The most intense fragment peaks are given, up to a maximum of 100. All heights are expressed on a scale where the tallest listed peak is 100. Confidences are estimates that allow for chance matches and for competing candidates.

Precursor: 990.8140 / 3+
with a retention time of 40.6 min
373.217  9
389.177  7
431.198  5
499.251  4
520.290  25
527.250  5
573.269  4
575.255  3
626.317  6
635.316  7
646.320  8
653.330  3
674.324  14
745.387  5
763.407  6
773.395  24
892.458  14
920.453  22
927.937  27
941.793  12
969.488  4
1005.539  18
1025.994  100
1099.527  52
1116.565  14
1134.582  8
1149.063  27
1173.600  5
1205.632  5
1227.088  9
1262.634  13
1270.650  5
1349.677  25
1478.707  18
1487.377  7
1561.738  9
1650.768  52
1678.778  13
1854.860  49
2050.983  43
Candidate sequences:
1. FPGESGVVFPVGFGDESGAELEKDFPTR (99%)
Chemical formula: C135H196N32O44
Monoisotopic mass: 2969.4083 Da
Share of listed intensity explained: 90%
Backbone bonds with an ion: 20 of 27
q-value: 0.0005
Identified fragments:
1025.994 → y19(2+)
1099.527 → y20(2+)
1650.768 → y15
1854.860 → y17
2050.983 → y19
1149.063 → y21(2+)
927.937 → y17(2+)
520.290 → y4
1349.677 → y12
773.395 → b8
920.453 → b9
1478.707 → y13
1005.539 → y8
674.324 → b7
892.458 → y7
1116.565 → b11
1262.634 → y11
941.793 → y27(3+)
373.217 → y3
1134.582 → y9
646.320 → a7
635.316 → y5
763.407 → y6
745.387 → a8
527.250 → int(PGESGV)
431.198 → b4
1205.632 → y10
1173.600 → b12
573.269 → int(PVGFGD)
575.255 → b6

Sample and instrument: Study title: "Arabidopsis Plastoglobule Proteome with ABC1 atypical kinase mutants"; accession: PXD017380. The sample originates from Arabidopsis thaliana. The sample: strain: Col-0; time: 2.5 weeks growth; medium: soil, 16 hour photoperiod. Protease used: trypsin. Mass spectrometer: Q Exactive.